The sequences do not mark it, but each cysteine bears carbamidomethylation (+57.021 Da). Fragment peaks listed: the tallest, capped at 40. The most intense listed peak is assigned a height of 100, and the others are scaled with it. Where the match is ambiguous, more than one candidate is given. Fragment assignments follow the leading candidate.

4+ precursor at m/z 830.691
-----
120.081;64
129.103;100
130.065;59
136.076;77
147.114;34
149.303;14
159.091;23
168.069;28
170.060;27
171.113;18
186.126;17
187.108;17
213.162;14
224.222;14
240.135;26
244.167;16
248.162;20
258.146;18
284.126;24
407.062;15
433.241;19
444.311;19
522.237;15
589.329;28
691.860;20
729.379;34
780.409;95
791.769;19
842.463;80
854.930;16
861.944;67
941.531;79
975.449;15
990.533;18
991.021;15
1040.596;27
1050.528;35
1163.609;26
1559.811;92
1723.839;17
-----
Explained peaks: y1 (147.11), y2 (248.16), y9 (1050.53), y10 (1163.61), y14 (1559.81), y14^2 (780.41), y15^2 (861.94), b2 (258.15), b7 (729.38), b8 (842.46), b9 (941.53), b10 (1040.60), y1-H2O (129.10), b2-H2O (240.14), int IV (213.16), int PAD (284.13), imm(Y) (136.08)
Ranking:
- KEVGDVTIVVNNAGTVYPADLLSTKDEEITK with an M+1 precursor (probable)
Modified residues: none; Elemental formula: C145H240N36O52; Intensity explained: 62%; Bonds covered: 11 of 30; Protein match: 17-beta-hydroxysteroid dehydrogenase 13 (HSD17B13, Q7Z5P4); Position in protein: 109-139; Taxon: Homo sapiens; Precursor neutral mass: 3318.735 Da (M+1 peak)

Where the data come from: The sample originates from Homo sapiens. The sample: material: liver tissue; method: LC-MS/MS, Q Exactive HF. Digested with trypsin. The data were collected using HCD fragmentation.